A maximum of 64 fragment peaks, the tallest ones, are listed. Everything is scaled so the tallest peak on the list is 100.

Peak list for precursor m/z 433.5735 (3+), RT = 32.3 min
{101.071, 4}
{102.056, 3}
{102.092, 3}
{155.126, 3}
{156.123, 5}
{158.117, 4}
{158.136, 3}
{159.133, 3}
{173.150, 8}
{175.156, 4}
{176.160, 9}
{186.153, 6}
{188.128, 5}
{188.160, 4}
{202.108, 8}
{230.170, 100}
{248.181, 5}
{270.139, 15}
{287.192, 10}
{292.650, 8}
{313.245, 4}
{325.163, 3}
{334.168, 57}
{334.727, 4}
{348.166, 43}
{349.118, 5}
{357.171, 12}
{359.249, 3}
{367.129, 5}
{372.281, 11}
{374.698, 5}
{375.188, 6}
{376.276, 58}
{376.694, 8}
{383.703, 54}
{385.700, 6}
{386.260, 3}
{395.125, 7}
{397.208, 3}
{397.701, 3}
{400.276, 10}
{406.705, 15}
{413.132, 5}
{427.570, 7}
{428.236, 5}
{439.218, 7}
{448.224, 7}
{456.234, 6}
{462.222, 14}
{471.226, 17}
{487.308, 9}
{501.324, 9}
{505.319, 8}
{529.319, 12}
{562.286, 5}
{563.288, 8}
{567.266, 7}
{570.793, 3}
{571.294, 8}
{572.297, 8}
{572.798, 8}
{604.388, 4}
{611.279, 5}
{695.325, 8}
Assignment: [TMT6plex]-GLEQVEK[TMT6plex] plus a calcium ion in place of two protons (+37.947 Da), site not determined
Conf.: fairly confident, 90%
Species: Mus musculus
Fragment assignments:
m/z 101.071: imm. Q
m/z 102.056: imm. E
m/z 230.170: cleaved tag
m/z 287.192: b1
m/z 359.249: y1-NH3
m/z 372.281: a2
m/z 376.276: y1
m/z 400.276: b2
m/z 427.570: parent-H2O 3+
m/z 487.308: y2-H2O
m/z 505.319: y2
m/z 567.266: b3
m/z 604.388: y3
m/z 695.325: b4

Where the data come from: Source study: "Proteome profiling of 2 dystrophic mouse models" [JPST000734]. The sample was obtained from Mus musculus. Sample details: strain: C57BL/6 background; material: tibialis anterior muscle; health: mixed: healthy and Duchenne muscular dystrophy models; time: 16 weeks of age; multiplexed genotypes: wild type, mdx, mdx52 (3 mice each); fraction: IEF fraction 54. Digest: trypsin. MS instrument: Q Exactive | fragmentation: HCD.